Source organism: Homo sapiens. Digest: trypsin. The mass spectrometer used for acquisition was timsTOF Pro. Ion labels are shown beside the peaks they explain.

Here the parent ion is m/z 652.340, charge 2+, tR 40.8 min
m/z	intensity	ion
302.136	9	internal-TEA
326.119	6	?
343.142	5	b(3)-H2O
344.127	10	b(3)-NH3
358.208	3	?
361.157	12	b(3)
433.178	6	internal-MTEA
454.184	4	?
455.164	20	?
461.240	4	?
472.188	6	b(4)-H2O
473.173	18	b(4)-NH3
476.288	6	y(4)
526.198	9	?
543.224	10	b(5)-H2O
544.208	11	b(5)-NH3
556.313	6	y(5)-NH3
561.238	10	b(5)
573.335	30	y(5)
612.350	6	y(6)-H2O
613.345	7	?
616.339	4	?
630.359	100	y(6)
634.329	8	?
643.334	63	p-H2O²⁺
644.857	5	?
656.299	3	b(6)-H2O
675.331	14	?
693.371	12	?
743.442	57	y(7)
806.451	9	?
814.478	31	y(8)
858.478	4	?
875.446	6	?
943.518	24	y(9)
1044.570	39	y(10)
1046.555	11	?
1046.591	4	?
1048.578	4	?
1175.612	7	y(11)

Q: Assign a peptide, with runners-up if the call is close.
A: QMTEAIGPSTIR
Estimated confidence: 0.99

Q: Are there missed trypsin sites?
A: Missed sites: 0.

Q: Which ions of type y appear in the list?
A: y4, y5, y6, y7, y8, y9, y10 and y11.

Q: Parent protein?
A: Major vault protein (MVP, Q14764), residues 797 to 808.